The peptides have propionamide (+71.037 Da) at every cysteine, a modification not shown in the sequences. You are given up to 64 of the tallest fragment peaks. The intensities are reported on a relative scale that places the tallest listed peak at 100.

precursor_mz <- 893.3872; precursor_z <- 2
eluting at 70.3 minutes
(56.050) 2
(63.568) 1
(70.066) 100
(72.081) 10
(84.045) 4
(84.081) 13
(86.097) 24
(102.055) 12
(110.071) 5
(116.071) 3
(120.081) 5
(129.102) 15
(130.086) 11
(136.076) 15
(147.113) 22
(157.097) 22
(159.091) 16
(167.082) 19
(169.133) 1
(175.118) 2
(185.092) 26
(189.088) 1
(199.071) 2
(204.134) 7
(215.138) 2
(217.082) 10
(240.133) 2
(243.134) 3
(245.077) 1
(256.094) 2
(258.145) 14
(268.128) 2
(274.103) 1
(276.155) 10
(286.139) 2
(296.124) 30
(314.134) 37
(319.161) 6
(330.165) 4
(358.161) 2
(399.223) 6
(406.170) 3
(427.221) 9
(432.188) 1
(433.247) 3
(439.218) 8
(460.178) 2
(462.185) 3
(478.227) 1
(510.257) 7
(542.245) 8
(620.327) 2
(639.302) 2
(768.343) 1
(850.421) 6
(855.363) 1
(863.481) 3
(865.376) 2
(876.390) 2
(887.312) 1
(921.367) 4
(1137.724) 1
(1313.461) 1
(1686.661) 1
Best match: PSELDELM(+15.99)SEEAYEK [secure, 99%]
Mods: oxidation on M8; Formula: C75H116N16O32S; Calculated mass: 1784.7662 Da; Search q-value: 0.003; From protein: Glycine cleavage system H protein, mitochondrial (GCSH, P23434); Protein's organism: Homo sapiens; Measured neutral mass: 1784.760 Da; Peptide ends: one end was not made by the enzyme; Residues the ladder does not order: P1-S2, E6-S9
Assigned peaks: 147.113 = y1, 276.155 = y2, 439.218 = y3, 510.257 = y4, 639.302 = y5, 768.343 = y6, 185.092 = b2, 314.134 = b3, 427.221 = b4, 542.245 = b5, 129.102 = y1-H2O, 130.086 = y1-NH3, 258.145 = y2-H2O, 167.082 = b2-H2O, 296.124 = b3-H2O, 157.097 = a2, 286.139 = a3, 399.223 = a4, 189.088 = int(SE-CO), 199.071 = int(SE-H2O), 215.138 = int(EL-CO), 217.082 = int(SE), 243.134 = int(EL), 245.077 = int(DE), 330.165 = int(SEL), 358.161 = int(ELD), 70.066 = imm(P), 84.045 = imm(E-H2O), 84.081 = imm(K-NH3), 86.097 = imm(L/I), 102.055 = imm(E), 136.076 = imm(Y)

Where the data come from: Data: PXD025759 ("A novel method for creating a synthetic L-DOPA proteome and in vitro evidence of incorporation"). The sample under study is from Homo sapiens. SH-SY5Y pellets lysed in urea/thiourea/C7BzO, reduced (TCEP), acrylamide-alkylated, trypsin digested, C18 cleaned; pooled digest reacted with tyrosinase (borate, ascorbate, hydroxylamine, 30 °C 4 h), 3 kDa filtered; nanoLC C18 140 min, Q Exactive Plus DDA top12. Sample conditions: strain: SH-SY5Y; material: cell lysate tryptic digest (pooled, untreated cells); treatment: tyrosinase conversion; dose: tyrosinase:peptide 1:1. Digestion of the proteins employed trypsin.